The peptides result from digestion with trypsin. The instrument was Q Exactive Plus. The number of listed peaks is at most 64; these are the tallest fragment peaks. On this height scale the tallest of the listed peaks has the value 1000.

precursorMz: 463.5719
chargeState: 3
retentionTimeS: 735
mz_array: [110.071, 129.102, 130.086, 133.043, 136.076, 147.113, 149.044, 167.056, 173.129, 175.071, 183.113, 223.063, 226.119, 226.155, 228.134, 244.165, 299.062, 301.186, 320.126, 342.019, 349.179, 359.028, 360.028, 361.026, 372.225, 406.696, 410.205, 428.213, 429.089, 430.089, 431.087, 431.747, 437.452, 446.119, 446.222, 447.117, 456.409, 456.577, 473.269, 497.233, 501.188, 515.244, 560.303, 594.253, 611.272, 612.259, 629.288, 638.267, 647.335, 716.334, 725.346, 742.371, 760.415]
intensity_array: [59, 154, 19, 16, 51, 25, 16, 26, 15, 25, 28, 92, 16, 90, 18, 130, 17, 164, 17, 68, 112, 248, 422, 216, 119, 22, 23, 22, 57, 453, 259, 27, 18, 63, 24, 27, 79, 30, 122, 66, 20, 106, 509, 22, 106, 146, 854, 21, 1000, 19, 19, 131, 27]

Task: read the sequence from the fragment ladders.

Converting the precursor at m/z 463.5719 (3+) to neutral mass gives 1387.694 Da.

y ladder, read from the C-terminal end, beginning with water plus a proton (19.018):
y1 147.113: +128.095 = K
y2 244.165: +97.052 = P
y3 301.186: +57.021 = G
y4 372.225: +71.039 = A
y5 473.269: +101.044 = T
y6 560.303: +87.034 = S
y7 647.335: +87.032 = S
y8 760.415: +113.080 = L/I
From the last y ion up to MH+: 628.29 = a gap that this step does not resolve

b series, reading in from the N-terminus, initial value a proton (1.007):
b2 226.155: +225.148 = a mass that would fit K + P
b4 428.213: +202.058 = a mass that would fit A + M, or D + S
b5 515.244: +87.031 = S
b6 629.288: +114.044 = N
b7 742.371: +113.083 = L/I

So far the sequence reads [gap 225.148][gap 202.058]SNLSSTAGPK, with masses in place of the unread parts. Each L may be isoleucine.

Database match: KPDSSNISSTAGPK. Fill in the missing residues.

- KP: calculated 225.148, observed 225.148
- DS: calculated 202.059, observed 202.058
Whole peptide: calculated 1387.694 Da, measured 1387.694.

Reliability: 0.99
Peaks accounted for: y1 at 147.113; y2 at 244.165; y3 at 301.186; y4 at 372.225; y5 at 473.269; y6 at 560.303; y7 at 647.335; y8 at 760.415; b2 at 226.155; b4 at 428.213; b5 at 515.244; b6 at 629.288; b7 at 742.371; y1-H2O at 129.102; y1-NH3 at 130.086; y5-H2O++ at 228.134; b4-H2O at 410.205; b5-H2O at 497.233; b6-H2O at 611.272; b6-NH3 at 612.259; b7-NH3 at 725.346; b8-NH3++ at 406.696; internal SS at 175.071; internal AGP at 226.119